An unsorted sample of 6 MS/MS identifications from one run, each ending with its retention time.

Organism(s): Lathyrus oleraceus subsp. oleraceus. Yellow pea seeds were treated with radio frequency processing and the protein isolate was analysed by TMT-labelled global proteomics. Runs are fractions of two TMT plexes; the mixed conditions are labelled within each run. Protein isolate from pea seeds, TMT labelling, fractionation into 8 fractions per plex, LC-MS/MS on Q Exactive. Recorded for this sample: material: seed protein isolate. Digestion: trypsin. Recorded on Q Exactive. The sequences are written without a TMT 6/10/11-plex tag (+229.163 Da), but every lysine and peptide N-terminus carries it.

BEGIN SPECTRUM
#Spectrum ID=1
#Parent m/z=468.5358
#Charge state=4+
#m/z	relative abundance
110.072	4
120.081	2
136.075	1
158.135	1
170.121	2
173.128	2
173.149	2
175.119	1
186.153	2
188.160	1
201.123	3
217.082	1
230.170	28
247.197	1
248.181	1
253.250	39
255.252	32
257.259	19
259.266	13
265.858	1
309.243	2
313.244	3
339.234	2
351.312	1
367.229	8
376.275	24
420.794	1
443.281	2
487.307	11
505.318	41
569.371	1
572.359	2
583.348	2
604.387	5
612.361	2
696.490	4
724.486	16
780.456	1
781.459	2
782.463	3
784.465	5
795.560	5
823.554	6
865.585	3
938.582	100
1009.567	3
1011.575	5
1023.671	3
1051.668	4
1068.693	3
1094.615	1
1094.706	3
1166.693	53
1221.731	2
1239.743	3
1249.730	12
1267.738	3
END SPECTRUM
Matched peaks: 110.072 is H immonium | 173.128 is int TV-CO | 201.123 is int TV | 217.082 is int DT | 230.170 is whole tag | 339.234 is a1 | 367.229 is b1 | 376.275 is y1 | 487.307 is y2-H2O | 505.318 is y2 | 572.359 is int KVD | 604.387 is y3 | 696.490 is a2 | 724.486 is b2 | 795.560 is a3 | 823.554 is b3 | 938.582 is b4 | 1023.671 is a5 | 1051.668 is b5 | 1166.693 is b6 | 1239.743 is a7 | 1249.730 is b7-H2O | 1267.738 is b7
Candidate: HKVDIDTVEK
Probability: 0.99
Lower-ranked matches: nothing close
RT: 36.2 min

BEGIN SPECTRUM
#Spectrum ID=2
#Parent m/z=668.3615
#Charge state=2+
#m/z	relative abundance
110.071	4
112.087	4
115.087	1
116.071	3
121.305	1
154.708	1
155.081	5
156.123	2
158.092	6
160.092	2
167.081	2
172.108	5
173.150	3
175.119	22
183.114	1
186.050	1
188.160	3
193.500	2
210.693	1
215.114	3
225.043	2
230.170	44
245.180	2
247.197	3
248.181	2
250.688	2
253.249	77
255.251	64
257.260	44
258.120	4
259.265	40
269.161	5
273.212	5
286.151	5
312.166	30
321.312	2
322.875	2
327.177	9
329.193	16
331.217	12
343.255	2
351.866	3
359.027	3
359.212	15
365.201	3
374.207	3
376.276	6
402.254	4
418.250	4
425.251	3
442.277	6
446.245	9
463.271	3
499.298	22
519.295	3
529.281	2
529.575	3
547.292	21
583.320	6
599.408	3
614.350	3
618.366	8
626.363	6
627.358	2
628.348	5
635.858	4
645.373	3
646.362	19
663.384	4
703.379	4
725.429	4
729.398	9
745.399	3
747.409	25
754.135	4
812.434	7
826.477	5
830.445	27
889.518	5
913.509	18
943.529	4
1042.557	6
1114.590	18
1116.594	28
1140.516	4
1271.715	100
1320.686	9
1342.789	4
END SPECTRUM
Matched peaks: 112.087 is R-NH3 immonium | 158.092 is y1-NH3 | 175.119 is y1 | 215.114 is y2-NH3 | 230.170 is whole tag | 312.166 is y3-NH3 | 329.193 is y3 | 331.217 is a1 | 359.212 is b1 | 418.250 is a2 | 425.251 is y4-NH3 | 442.277 is y4 | 446.245 is b2 | 519.295 is a3 | 529.281 is b3-H2O | 547.292 is b3 | 618.366 is a4 | 626.363 is y6-CH4SO | 628.348 is b4-H2O | 646.362 is b4 | 725.429 is y7-CH4SO | 729.398 is b5-H2O | 747.409 is b5 | 826.477 is y8-CH4SO | 830.445 is b6-CH4SO | 913.509 is y9-CH4SO | 943.529 is b7-CH4SO
Candidate: ESTVTM(ox)IPGR
Probability: 0.99
Lower-ranked matches: nothing close
RT: 35.1 min

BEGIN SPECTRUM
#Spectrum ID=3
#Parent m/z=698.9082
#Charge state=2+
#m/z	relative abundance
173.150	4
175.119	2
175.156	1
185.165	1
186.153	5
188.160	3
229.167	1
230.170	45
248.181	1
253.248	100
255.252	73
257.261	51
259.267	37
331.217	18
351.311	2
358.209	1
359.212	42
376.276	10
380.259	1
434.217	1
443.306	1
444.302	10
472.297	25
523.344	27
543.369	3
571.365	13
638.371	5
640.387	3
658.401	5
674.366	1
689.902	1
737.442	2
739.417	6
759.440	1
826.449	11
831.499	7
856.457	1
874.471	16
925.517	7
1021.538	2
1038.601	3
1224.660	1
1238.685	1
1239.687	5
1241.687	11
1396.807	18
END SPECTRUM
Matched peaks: 230.170 is whole tag | 331.217 is a1 | 359.212 is b1 | 376.276 is y1 | 444.302 is a2 | 472.297 is b2 | 523.344 is y2 | 543.369 is a3 | 571.365 is b3 | 638.371 is y3 | 640.387 is b4-H2O | 658.401 is b4 | 689.902 is precursor-H2O++ | 739.417 is y4 | 759.440 is b5 | 826.449 is y5 | 856.457 is b6-H2O | 874.471 is b6 | 925.517 is y6 | 1021.538 is b7 | 1038.601 is y7 | 1396.807 is precursor
Candidate: EIVSTDFK
Probability: 0.99
Lower-ranked matches: nothing close
RT: 51.0 min

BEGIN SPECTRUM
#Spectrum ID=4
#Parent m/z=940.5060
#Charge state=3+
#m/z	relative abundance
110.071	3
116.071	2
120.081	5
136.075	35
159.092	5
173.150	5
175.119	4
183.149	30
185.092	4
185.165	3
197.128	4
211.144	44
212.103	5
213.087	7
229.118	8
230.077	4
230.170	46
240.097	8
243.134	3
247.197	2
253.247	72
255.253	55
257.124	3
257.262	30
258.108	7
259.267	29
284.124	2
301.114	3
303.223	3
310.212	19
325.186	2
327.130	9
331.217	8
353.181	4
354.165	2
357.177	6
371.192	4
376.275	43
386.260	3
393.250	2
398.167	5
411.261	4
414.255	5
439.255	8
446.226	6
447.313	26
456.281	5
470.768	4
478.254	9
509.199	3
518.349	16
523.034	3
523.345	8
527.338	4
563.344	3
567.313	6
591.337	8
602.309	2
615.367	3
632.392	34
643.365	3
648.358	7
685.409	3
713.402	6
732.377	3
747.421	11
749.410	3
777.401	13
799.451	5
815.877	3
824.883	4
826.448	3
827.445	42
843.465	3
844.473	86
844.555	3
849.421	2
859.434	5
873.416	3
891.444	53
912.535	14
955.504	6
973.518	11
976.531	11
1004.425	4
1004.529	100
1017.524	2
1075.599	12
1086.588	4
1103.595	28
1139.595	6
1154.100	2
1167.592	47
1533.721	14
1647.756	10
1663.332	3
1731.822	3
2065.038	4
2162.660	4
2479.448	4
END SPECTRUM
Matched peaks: 136.075 is Y immonium | 183.149 is int PL-CO | 185.092 is int PD-CO | 211.144 is int PL | 213.087 is int PD | 229.118 is int VE | 230.077 is int DN | 230.170 is whole tag | 240.097 is int EQ-H2O | 243.134 is int LE | 257.124 is int NAA | 258.108 is int EQ | 301.114 is int GEN | 303.223 is a1 | 310.212 is int PLV | 327.130 is int PDN | 331.217 is b1 | 353.181 is int EQL-H2O | 357.177 is int ENL | 371.192 is int EQL | 376.275 is y1 | 398.167 is int PDNA | 414.255 is b2-CH4SO | 439.255 is int PLVE | 447.313 is y2 | 478.254 is b2 | 518.349 is y3 | 527.338 is b3-CH4SO | 563.344 is a3 | 567.313 is int PLVEQ | 591.337 is b3 | 615.367 is y4-NH3 | 632.392 is y4 | 648.358 is b4 | 713.402 is b5-CH4SO | 747.421 is y5 | 749.410 is a5 | 777.401 is b5 | 827.445 is y6-NH3 | 844.473 is y6 | 891.444 is b6 | 955.504 is y7-H2O | 973.518 is y7 | 976.531 is a7 | 1004.529 is b7 | 1103.595 is b8-CH4SO | 1139.595 is a8 | 1167.592 is b8
Candidate: TM(ox)LGENLYPLVEQLEPDNAAK
Probability: 0.99
Lower-ranked matches: nothing close
RT: 79.5 min

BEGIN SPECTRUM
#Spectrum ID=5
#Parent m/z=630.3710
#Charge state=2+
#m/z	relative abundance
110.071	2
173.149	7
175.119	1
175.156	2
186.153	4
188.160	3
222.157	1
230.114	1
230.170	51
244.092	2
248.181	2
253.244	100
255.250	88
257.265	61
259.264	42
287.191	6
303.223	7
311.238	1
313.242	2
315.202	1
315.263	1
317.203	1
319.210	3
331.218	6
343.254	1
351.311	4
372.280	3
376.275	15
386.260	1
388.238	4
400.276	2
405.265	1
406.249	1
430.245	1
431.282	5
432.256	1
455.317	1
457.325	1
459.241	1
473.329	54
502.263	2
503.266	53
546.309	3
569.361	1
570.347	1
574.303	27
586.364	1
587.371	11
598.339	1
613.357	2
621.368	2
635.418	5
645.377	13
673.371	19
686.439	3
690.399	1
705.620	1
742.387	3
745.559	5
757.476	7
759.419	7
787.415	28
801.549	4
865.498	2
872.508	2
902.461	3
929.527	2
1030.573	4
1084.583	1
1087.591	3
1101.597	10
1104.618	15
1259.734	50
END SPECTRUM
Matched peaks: 230.170 is whole tag | 244.092 is int GDA | 303.223 is a1 | 331.218 is b1 | 376.275 is y1 | 388.238 is b2 | 455.317 is y2-H2O | 473.329 is y2 | 503.266 is b3 | 546.309 is a4 | 569.361 is y3-H2O | 570.347 is y3-NH3 | 574.303 is b4 | 587.371 is y3 | 621.368 is precursor-H2O++ | 645.377 is a5 | 673.371 is b5 | 686.439 is y4 | 757.476 is y5 | 759.419 is a6 | 787.415 is b6 | 872.508 is y6 | 929.527 is y7 | 1259.734 is precursor
Candidate: TGDAVNPK
Probability: 0.99
Lower-ranked matches: nothing close
RT: 29.4 min

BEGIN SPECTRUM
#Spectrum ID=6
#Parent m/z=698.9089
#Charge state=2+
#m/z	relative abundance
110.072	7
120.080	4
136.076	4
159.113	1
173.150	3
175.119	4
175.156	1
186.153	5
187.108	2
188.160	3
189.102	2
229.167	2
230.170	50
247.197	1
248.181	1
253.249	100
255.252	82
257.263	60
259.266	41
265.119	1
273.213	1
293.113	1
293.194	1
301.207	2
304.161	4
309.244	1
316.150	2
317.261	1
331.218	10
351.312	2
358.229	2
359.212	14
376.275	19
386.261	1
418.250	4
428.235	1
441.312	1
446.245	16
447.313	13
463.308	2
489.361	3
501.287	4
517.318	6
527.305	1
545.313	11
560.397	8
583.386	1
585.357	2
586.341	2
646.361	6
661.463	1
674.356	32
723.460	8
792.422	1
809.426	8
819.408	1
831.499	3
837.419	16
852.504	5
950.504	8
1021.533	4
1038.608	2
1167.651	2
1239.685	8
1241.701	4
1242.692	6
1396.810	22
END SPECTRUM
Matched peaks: 136.076 is Y immonium | 230.170 is whole tag | 316.150 is int SVE | 331.218 is a1 | 359.212 is b1 | 376.275 is y1 | 418.250 is a2 | 428.235 is b2-H2O | 446.245 is b2 | 447.313 is y2 | 517.318 is a3 | 527.305 is b3-H2O | 545.313 is b3 | 560.397 is y3 | 646.361 is a4 | 674.356 is b4 | 723.460 is y4 | 809.426 is a5 | 819.408 is b5-H2O | 837.419 is b5 | 852.504 is y5 | 950.504 is b6 | 1021.533 is b7 | 1038.608 is y7 | 1396.810 is precursor
Candidate: ESVEYLAK
Probability: 0.99
Lower-ranked matches: nothing close
RT: 46.2 min